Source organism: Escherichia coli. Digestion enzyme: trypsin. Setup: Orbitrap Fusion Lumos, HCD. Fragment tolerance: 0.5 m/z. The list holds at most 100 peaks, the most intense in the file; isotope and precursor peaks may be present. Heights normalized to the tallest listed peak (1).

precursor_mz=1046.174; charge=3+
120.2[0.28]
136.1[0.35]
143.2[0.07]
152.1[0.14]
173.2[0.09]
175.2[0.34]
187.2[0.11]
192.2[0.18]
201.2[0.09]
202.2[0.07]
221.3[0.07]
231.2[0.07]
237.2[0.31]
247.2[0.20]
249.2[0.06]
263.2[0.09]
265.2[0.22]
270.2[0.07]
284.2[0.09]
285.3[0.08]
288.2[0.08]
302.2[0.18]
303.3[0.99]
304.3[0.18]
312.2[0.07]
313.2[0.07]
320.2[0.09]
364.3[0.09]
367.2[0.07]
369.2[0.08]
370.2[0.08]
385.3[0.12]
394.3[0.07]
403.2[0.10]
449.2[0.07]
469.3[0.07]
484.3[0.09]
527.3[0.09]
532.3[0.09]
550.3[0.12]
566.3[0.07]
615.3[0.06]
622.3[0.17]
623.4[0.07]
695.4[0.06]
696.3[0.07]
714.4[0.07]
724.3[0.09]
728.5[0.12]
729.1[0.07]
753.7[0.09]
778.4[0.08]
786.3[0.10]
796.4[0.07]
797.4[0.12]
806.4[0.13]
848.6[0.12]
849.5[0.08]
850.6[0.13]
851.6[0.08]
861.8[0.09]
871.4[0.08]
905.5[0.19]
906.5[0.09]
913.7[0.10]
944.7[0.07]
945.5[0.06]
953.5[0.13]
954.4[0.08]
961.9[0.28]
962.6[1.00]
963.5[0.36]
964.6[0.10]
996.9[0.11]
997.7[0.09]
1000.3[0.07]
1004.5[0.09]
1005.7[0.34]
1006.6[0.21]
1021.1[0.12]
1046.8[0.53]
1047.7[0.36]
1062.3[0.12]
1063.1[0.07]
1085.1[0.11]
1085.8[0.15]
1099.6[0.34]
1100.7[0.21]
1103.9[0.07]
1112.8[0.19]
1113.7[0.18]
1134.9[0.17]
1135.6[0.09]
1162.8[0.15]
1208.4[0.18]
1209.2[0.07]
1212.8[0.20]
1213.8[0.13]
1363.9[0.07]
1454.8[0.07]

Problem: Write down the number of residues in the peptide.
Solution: 29 residues in total.

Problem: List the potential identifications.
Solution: YTFDGETVTLSPSQGVNQLHGGPEGFDKR [0.99]

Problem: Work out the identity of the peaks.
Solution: 175.2 -> y1; 303.3 -> y2; 622.3 -> y5; 848.6 -> y7; 905.5 -> y8; 962.6 -> y9; 1099.6 -> y10; 550.3 -> y10^2+; 1454.8 -> y13; 806.4 -> y15^2+; 913.7 -> y17^2+; 1005.7 -> y19^2+; 1062.3 -> y20^2+; 1112.8 -> y21^2+; 265.2 -> b2; 527.3 -> b4; 247.2 -> b2-H2O; 394.3 -> b3-H2O; 566.3 -> b5-H2O; 695.4 -> b6-H2O; 796.4 -> b7-H2O; 237.2 -> a2; 1212.8 -> y11 or y23^2+; 120.2 -> F immonium; 136.1 -> Y immonium; 623.4 -> y5 isotope; 906.5 -> y8 isotope; 963.5 -> y9 isotope; 1100.7 -> y10 isotope

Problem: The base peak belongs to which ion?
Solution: For m/z 962.6, the assignment is y9: the last 9 residues (GGPEGFDKR), charge 1+.

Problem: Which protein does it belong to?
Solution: Aldose 1-epimerase (galM, P0A9C3), residues 85 to 113.